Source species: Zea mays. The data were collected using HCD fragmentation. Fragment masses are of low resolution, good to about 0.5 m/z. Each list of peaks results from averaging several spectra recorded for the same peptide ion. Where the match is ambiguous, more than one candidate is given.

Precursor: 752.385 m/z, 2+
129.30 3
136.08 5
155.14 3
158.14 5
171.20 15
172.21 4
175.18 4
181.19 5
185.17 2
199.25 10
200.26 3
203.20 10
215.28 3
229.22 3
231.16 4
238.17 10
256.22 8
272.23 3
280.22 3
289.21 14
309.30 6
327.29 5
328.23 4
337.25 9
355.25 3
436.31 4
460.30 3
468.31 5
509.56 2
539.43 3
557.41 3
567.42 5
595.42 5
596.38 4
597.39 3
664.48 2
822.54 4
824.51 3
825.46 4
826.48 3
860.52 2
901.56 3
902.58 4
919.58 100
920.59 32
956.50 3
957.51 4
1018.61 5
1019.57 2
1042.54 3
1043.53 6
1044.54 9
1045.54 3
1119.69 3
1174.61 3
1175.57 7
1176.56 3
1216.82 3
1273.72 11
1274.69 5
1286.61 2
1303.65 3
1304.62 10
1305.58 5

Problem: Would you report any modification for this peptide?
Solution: None.

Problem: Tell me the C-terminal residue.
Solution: R = arginine.

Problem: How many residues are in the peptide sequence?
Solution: It contains 14 residues.

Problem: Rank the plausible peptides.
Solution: MVGPTVPSAFLDNR
Estimated probability: 0.99
Also possible: n/a

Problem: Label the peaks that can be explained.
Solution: 919.58 = y8, 920.59 = y8 isotope, 289.21 = y2, 1273.72 = y12, 203.20 = a2, 1018.61 = y9, 158.14 = y1-NH3, 567.42 = b6-H2O, 468.31 = b5-H2O, 1274.69 = y12 isotope, 175.18 = y1, 231.16 = b2, 902.58 = y8-NH3, 272.23 = y2-NH3, 460.30 = y8²⁺, 1216.82 = y11, 1119.69 = y10, 557.41 = a6, 901.56 = y8-H2O, 1019.57 = y9 isotope

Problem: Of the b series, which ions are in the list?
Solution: b2.